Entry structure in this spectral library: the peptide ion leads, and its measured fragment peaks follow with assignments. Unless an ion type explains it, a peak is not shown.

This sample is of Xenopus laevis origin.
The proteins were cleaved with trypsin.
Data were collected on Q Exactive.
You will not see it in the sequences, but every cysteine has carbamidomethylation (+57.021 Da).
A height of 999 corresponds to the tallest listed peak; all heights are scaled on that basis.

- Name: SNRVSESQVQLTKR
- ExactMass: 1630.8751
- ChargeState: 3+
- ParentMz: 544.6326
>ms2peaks
	(175.119 275) "y1"
	(198.087 23) "int SQ-H2O"
	(216.097 93) "int SQ"
	(228.133 80) "int QV"
	(259.175 89) "y4++"
	(286.188 23) "y2-NH3"
	(303.213 68) "y2"
	(314.693 173) "y5-NH3++"
	(323.206 141) "y5++"
	(328.161 40) "b6-H2O++"
	(337.167 27) "b6++"
	(358.181 103) "b3"
	(372.740 204) "y6++"
	(404.262 388) "y3"
	(435.708 146) "b8-H2O++"
	(444.711 158) "b8++"
	(457.252 81) "b4"
	(480.283 100) "y8++"
	(494.246 156) "b9++"
	(517.346 686) "y4"
	(538.959 317) "precursor-NH3+++"
	(558.276 30) "b10++"
	(628.377 153) "y5-NH3"
	(637.851 31) "y11++"
	(645.406 999) "y5"
	(673.328 408) "b6"
	(727.447 23) "y6-NH3"
	(742.346 144) "b7-H2O"
	(744.472 501) "y6"
	(760.357 205) "b7"
	(855.503 32) "y7-NH3"
	(860.421 102) "a8"
	(870.400 33) "b8-H2O"
	(872.533 26) "y7"
	(888.418 836) "b8"
	(959.495 85) "a9"
	(987.483 182) "b9"
	(1115.550 70) "b10"
Match probability: 0.99